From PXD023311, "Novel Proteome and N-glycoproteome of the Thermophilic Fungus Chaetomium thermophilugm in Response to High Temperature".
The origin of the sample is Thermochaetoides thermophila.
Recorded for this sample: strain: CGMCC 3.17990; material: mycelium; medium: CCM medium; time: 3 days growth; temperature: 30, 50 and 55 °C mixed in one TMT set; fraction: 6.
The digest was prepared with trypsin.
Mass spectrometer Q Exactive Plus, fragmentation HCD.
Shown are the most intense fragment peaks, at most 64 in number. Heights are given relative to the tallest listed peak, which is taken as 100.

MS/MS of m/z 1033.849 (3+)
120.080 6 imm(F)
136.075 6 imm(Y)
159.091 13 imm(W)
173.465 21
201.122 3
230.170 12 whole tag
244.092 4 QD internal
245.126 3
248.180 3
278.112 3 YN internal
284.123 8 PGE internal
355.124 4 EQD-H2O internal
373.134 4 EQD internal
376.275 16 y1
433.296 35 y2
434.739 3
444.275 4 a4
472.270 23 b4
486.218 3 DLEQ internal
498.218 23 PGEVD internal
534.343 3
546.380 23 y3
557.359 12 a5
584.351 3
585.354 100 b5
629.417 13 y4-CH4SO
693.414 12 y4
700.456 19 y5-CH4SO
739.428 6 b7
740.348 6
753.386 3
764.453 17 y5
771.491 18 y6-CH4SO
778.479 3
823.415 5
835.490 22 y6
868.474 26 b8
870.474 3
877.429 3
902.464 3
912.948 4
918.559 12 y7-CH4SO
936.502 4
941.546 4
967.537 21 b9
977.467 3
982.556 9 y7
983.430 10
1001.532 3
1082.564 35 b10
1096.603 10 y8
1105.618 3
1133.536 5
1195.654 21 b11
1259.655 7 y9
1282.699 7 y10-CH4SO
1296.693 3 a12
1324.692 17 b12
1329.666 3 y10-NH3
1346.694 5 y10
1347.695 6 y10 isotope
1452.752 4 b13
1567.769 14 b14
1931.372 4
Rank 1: [TMT6plex]-GGGALPGEVDLEQDWSYNFAAM[Oxidation]LGK[TMT6plex] - 99%
Mods: a TMT 6/10/11-plex tag on the N-terminus, oxidation on M22 and a TMT 6/10/11-plex tag on K25
Formula: C133[13C]8H213N31[15N]2O43S
Calculated monoisotopic mass: 3098.5425 Da
Cleavages seen: 20 of 24
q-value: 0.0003
Stretches of unproven order: G1-A4, P6-G7